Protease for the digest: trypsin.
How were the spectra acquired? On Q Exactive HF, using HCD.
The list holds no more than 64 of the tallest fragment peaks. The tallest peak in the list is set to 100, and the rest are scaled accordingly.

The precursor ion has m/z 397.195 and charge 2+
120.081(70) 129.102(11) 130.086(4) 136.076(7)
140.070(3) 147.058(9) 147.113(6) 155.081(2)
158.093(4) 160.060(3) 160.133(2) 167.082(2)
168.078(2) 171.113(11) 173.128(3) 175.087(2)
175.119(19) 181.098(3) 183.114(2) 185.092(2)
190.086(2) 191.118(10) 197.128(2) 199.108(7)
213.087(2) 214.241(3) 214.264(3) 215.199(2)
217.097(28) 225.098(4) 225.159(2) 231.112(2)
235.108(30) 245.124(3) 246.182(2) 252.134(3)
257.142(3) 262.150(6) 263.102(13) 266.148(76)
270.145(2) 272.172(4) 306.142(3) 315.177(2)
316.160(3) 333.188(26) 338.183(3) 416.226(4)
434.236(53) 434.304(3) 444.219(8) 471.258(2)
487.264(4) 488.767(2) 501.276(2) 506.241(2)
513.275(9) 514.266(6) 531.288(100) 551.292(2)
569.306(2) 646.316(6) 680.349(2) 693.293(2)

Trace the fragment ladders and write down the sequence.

Neutral precursor mass: 792.375 Da, from m/z 397.195 at charge 2+.

The y series goes from the C-terminus, and its starting value is water plus a proton (19.018):
y1 175.119: +156.101 = R
y2 262.150: +87.031 = S
y3 333.188: +71.038 = A
y4 434.236: +101.048 = T
y5 531.288: +97.052 = P
y6 646.316: +115.028 = D
Last y ion to MH+: 147.07 = F

The matched sequence, FDPTASR, has a theoretical mass of 792.377 Da.

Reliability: 99%
Peak labels:
120.08  imm(F)
158.09  y1-NH3
171.11  int. PT-CO
175.12  y1
181.10  int. PT-H2O
185.09  int. DP-CO
199.11  int. PT
213.09  int. DP
235.11  a2
245.12  y2-NH3
252.13  int. PTA-H2O
257.14  y5-H2O 2+
262.15  y2
263.10  b2
266.15  y5 2+
270.15  int. PTA
315.18  y3-H2O
316.16  y3-NH3
333.19  y3
416.23  y4-H2O
434.24  y4
513.28  y5-H2O
514.27  y5-NH3
531.29  y5
646.32  y6